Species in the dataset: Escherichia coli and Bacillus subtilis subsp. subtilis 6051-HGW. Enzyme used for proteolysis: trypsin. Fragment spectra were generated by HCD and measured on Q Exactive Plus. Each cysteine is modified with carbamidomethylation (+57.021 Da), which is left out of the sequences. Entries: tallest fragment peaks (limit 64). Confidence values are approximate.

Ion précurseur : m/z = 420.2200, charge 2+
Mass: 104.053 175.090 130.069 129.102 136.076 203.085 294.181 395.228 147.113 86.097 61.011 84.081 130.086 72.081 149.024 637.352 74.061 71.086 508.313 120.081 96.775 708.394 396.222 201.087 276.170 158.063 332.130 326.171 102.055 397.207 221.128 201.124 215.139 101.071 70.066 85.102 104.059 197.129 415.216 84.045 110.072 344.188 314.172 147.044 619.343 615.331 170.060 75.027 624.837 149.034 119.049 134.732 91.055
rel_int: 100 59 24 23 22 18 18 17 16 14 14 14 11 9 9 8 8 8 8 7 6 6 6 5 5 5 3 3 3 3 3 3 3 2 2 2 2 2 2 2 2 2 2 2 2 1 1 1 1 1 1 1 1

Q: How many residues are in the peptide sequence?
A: A total of 7 residues.

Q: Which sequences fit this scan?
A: MAEITFK 0.99

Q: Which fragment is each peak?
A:
- 74.061: Imm-T
- 84.045: Imm-E-H2O
- 84.081: Imm-K-NH3
- 86.097: Imm-L/I
- 102.055: Imm-E
- 104.053: Imm-M
- 120.081: Imm-F
- 129.102: y(1)-H2O
- 130.086: y(1)-NH3
- 147.113: y(1)
- 175.090: a(2)
- 197.129: int(IT-H2O)
- 201.087: int(AE)
- 203.085: b(2)
- 215.139: int(IT)
- 276.170: y(2)-H2O
- 294.181: y(2)
- 314.172: int(AEI)
- 332.130: b(3)
- 395.228: y(3)
- 415.216: int(AEIT)
- 508.313: y(4)
- 619.343: y(5)-H2O
- 637.352: y(5)
- 708.394: y(6)

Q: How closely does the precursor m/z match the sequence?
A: Compared with the calculated m/z (420.2202), the error amounts to -0.5 ppm.